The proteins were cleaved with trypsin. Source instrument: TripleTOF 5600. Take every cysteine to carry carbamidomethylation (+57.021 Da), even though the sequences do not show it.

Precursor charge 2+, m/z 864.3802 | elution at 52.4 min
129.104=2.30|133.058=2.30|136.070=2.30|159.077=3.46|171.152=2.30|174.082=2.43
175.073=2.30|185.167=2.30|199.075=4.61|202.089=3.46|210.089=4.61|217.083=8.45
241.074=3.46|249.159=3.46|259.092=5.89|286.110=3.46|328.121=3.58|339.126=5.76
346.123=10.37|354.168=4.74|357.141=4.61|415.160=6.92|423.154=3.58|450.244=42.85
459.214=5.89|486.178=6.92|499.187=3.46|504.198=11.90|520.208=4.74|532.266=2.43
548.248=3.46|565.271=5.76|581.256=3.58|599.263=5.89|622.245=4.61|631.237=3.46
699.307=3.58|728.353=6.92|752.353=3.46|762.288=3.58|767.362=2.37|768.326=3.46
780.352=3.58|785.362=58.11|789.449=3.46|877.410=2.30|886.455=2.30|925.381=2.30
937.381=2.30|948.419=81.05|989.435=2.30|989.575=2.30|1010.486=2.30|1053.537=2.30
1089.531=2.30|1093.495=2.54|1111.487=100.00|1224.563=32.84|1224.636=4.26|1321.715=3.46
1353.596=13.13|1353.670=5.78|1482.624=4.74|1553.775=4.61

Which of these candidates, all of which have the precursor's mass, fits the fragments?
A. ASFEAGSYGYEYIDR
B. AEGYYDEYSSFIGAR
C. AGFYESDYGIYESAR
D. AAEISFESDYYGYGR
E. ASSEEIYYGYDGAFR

Choice E, ASSEEIYYGYDGAFR.

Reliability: very high
What each peak is: 450.244 y4; 565.271 y5; 785.362 y7; 948.419 y8; 1111.487 y9; 1224.563 y10; 1353.596 y11; 1482.624 y12; 159.077 b2; 504.198 b5; 780.352 b7; 548.248 y5-NH3; 767.362 y7-H2O; 768.326 y7-NH3; 1093.495 y9-H2O; 357.141 b4-H2O; 486.178 b5-H2O; 599.263 b6-H2O; 925.381 b8-H2O; 175.073 int SS; 217.083 int SE; 259.092 int EE; 346.123 int SEE